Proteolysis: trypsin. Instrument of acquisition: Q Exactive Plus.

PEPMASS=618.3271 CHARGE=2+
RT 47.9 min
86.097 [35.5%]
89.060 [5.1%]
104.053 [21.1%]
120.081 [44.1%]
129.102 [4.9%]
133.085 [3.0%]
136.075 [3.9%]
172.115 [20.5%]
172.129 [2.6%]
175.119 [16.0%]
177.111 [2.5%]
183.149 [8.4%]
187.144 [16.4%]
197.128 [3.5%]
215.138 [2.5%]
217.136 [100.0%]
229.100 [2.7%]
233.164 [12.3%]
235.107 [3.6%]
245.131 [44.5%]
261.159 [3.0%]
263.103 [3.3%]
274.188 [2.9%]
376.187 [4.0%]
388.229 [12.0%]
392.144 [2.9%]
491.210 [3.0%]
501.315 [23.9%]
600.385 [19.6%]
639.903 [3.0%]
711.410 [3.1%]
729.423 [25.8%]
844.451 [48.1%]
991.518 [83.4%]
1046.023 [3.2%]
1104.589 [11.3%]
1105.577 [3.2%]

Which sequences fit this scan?
MLFDEVLNVR (confidence 0.99)

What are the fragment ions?
217.136 a2+, 991.518 y8+, 844.451 y7+, 245.131 b2+, 120.081 imm(F), 86.097 imm(L/I), 729.423 y6+, 501.315 y4+, 104.053 imm(M), 600.385 y5+, 175.119 y1+, 233.164 internal LF-CO, 388.229 y3+, 1104.589 y9+, 376.187 internal LFD, 235.107 internal FD-CO, 263.103 internal FD, 711.410 y6-H2O+, 491.210 internal FDEV, 261.159 internal LF, 274.188 y2+, 392.144 internal FDE

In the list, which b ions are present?
b2.

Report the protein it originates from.
Tetratricopeptide repeat protein 14 (NEZAVI_LOCUS100, A0A9P0GYU4), residues 75 to 84.

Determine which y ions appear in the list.
y1, y2, y3, y4, y5, y6, y7, y8 and y9.

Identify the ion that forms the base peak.
The ion a2+ gives the peak at m/z 217.136; it corresponds to the first 2 residues (ML), charge 1+, minus CO.